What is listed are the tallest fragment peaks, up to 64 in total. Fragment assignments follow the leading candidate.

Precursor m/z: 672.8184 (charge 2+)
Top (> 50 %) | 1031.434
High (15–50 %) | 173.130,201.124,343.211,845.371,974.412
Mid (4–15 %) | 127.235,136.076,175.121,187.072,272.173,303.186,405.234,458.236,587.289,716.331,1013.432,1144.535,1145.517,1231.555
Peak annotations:
m/z 175.121: y1 +R
m/z 272.173: y2 +P
m/z 343.211: y3 +A
m/z 458.236: y4 +D
m/z 587.289: y5 +E
m/z 716.331: y6 +E
m/z 845.371: y7 +E
m/z 974.412: y8 +E
m/z 1031.434: y9 +G
m/z 1144.535: y10 +I
m/z 1231.555: y11 +S
m/z 201.124: b2 +LS
m/z 1013.432: y9-H2O
m/z 173.130: a2
m/z 187.072: int GE
Rank 1: LSIGEEEEDAPR
Est. probability: 99%
PTMs: none
Error: +1.3 ppm
Cleavages seen: 11 of 11
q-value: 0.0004
Observed mass: 1343.622 Da

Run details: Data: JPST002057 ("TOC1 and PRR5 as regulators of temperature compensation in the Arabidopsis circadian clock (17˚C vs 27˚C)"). The specimen is from Arabidopsis thaliana. The protease here was trypsin. Note that the data were acquired on Orbitrap Exploris 480 with HCD fragmentation.